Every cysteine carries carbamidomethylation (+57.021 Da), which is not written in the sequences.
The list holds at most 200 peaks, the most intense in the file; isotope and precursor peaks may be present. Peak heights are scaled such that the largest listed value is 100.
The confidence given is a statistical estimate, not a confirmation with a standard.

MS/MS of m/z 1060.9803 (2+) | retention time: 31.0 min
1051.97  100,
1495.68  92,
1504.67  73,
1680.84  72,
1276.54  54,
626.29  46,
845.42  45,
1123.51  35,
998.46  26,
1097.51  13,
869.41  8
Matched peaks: 626.29 y5; 845.42 b7; 869.41 y7; 998.46 y8; 1051.97 precursor-H2O²⁺; 1123.51 b9; 1276.54 y10; 1495.68 b12; 1504.67 y12
Proposed peptides:
  [Formyl]-RIGFDLDYDEKDSSYNR (35%)
Precursor neutral mass: 2119.946 Da

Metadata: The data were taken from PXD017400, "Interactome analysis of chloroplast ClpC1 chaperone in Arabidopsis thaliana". Derived from Arabidopsis thaliana. The sample: material: rosette leaf, StrepTactin affinity eluate. For digestion, trypsin was used. Instrument = Q Exactive.